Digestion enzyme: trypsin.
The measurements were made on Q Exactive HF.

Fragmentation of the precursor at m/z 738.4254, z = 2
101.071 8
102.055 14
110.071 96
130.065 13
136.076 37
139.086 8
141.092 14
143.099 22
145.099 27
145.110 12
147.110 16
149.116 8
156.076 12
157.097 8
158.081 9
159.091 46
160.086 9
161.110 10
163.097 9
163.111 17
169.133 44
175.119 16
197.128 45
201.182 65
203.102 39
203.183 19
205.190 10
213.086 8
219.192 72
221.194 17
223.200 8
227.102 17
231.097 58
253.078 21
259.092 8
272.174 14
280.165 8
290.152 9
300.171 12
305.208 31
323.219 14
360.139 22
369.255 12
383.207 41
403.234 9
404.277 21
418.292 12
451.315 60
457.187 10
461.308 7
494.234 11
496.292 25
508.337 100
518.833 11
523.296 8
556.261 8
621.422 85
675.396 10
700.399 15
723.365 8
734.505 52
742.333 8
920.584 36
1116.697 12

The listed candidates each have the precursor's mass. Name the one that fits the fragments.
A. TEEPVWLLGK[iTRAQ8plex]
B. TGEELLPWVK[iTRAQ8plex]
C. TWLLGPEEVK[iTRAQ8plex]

TEEPVWLLGK[iTRAQ8plex], candidate A.

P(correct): 0.99
Annotation:
451.32  y1
508.34  y2
621.42  y3
734.51  y4
920.58  y5
1116.70  y7
231.10  b2
360.14  b3
457.19  b4
556.26  b5
742.33  b6
213.09  b2-H2O
203.10  a2
383.21  internal PVW
496.29  internal PVWL
102.06  E immonium
159.09  W immonium